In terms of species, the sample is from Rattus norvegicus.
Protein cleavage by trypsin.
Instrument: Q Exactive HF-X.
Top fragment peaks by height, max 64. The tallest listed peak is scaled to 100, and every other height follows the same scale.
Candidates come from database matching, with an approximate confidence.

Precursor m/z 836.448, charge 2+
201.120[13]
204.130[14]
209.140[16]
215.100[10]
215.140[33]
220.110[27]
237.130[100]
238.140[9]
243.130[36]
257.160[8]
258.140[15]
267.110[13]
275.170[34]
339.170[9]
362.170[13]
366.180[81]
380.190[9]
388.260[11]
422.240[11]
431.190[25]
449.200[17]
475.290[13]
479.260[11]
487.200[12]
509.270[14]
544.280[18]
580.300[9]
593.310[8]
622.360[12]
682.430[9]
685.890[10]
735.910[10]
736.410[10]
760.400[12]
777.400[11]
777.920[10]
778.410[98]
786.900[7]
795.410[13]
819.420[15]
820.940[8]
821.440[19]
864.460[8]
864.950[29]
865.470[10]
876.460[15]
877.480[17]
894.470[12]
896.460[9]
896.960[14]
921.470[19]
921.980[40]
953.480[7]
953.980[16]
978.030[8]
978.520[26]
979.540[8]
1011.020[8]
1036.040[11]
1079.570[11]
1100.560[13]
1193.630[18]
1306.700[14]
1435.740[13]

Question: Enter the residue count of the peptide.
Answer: Its length is 16 residues.

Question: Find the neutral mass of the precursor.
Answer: The m/z less the proton mass (1.00728), all multiplied by 2, is 1670.881 Da.

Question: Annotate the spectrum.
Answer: 237.130 = b2, 778.410 = y8, 366.180 = b3, 275.170 = y3, 978.520 = y10, 1193.630 = y12, 877.480 = y9, 209.140 = a2, 258.140 = y3-NH3, 876.460 = b8-H2O, 509.270 = y5, 1306.700 = y13, 267.110 = HE internal, 795.410 = b7, 1435.740 = y14, 760.400 = y8-H2O, 894.470 = b8, 479.260 = b4, 777.400 = b7-H2O, 422.240 = y4, 1079.570 = y11, 380.190 = HEL internal, 580.300 = y6, 257.160 = y3-H2O, 593.310 = b5, 786.900 = y15++

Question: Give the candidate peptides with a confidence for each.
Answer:
  VHELNTTVPTASFAGK - 90%

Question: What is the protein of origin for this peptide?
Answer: Protein MIX23 (Mix23, A0A8I5ZWL7), residues 31 to 46 (other genes whose proteins hold it: 1).

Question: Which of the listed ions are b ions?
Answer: b2, b3, b4, b5, b7 and b8.